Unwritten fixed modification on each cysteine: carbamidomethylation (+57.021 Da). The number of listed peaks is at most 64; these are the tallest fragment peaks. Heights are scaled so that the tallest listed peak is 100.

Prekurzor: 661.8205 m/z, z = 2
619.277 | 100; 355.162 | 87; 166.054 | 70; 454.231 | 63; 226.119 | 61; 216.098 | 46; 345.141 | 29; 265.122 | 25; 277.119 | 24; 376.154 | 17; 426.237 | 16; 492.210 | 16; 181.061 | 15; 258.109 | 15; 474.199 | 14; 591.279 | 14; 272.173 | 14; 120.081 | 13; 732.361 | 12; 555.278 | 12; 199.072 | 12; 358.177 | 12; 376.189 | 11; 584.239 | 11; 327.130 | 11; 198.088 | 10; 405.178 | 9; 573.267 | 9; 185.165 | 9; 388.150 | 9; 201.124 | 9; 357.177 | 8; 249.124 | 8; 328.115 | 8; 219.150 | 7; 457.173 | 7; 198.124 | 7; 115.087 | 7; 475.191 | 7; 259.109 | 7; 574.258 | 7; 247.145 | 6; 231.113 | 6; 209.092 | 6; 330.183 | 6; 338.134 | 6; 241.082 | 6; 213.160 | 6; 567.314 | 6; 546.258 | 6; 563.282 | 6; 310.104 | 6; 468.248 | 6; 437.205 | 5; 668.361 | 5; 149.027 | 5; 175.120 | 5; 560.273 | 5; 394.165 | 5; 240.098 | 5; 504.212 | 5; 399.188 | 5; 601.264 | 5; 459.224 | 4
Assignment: SQEFVIPQEVM(ox) [0.99]
Calculated monoisotopic mass: 1321.6224 Da | Bond coverage: 8 of 10 | Measured neutral mass: 1321.626 Da | Order taken from the database: S1-Q2, P7-Q8
Marked peaks: 120.081 (imm(F)), 166.054 (y1), 185.165 (internal VI-CO), 198.088 (b2-H2O), 198.124 (internal PQ-CO), 199.072 (b2-NH3), 201.124 (y2-CH4SO), 213.160 (internal VI), 216.098 (b2), 219.150 (internal FV-CO), 226.119 (internal PQ), 240.098 (internal QE-H2O), 247.145 (internal FV), 249.124 (internal EF-CO), 258.109 (internal QE), 259.109 (internal EF-H2O), 265.122 (y2), 277.119 (internal EF), 327.130 (b3-H2O), 328.115 (b3-NH3), 345.141 (b3), 355.162 (internal PQE), 357.177 (internal QEV), 358.177 (internal EFV-H2O), 376.154 (y3-H2O), 376.189 (internal EFV), 394.165 (y3), 405.178 (internal QEF), 454.231 (internal PQEV), 468.248 (internal IPQE), 474.199 (b4-H2O), 492.210 (b4), 504.212 (y4-H2O), 555.278 (y5-CH4SO), 563.282 (a5), 573.267 (b5-H2O), 591.279 (b5), 601.264 (y5-H2O), 619.277 (y5), 668.361 (y6-CH4SO), 732.361 (y6)

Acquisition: Taxonomy: Homo sapiens. Which fragmentation method? HCD.